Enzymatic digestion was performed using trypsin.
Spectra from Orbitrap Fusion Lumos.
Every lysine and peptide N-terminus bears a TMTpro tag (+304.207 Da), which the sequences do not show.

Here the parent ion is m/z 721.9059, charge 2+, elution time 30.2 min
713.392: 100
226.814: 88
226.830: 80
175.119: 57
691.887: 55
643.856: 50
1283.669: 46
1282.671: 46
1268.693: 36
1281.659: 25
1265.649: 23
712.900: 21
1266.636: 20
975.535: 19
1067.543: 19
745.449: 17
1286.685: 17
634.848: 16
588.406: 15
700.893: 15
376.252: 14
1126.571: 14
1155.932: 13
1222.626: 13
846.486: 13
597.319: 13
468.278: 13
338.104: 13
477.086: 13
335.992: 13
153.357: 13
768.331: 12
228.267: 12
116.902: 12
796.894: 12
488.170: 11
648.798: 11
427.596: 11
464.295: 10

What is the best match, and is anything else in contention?
AIVEEEHRR
Confidence: 0.95

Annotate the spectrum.
* 713.392 = p-NH3++
* 175.119 = y1
* 1268.693 = b8
* 712.900 = p-H2O++
* 975.535 = b6
* 1067.543 = y8
* 634.848 = b8++
* 588.406 = b3
* 376.252 = b1
* 846.486 = b5
* 597.319 = y4
* 468.278 = y3

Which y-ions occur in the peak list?
y1, y3, y4 and y8.